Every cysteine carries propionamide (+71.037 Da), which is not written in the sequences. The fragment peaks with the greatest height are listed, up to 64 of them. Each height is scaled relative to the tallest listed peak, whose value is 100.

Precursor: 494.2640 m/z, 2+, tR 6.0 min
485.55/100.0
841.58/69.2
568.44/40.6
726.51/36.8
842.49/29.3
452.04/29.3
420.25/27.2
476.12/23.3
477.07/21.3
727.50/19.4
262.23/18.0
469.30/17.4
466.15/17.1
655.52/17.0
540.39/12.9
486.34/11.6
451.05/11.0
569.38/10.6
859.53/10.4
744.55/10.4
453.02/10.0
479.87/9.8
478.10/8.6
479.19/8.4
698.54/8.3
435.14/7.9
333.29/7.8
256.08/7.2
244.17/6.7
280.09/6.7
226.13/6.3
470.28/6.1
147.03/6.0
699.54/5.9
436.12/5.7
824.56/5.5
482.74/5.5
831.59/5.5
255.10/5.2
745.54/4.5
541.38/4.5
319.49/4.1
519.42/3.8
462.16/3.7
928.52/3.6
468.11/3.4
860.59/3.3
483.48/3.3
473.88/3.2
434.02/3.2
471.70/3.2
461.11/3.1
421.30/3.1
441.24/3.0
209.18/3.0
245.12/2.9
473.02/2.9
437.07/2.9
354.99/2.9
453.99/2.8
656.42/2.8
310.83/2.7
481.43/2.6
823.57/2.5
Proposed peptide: RSPQVSADK (prob. 0.99)
Modifications: none; Intensity explained: 61%; Backbone bonds with an ion: 7 of 8; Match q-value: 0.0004; Order not fixed by the main ion series: P3-Q4
Identified fragments: y2 262.23, y3 333.29, y4 420.25, y5 519.42, y7 744.55, y8 831.59, b4 469.30, b5 568.44, b6 655.52, b7 726.51, b8 841.58, b8-H2O 823.57, b8-NH3 824.56, a5 540.39, a7 698.54, p-H2O 2+ 485.55, y4 isotope 421.30, b4 isotope 470.28, b5 isotope 569.38, b6 isotope 656.42, b7 isotope 727.50, y7 isotope 745.54, b8 isotope 842.49

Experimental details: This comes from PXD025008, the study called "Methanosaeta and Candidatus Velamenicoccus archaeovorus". Sample details: run type: fraction series; organism: Methanosaeta and Candidatus Velamenicoccus archaeovorus (enrichment culture); material: cells; medium: methanogenic medium with limonene as carbon source; fraction: gel slice 10. The protein sample was treated with trypsin for digestion. Spectra were recorded on LTQ Orbitrap Velos using CID fragmentation. Fragment masses are of low resolution, good to about 0.5 m/z.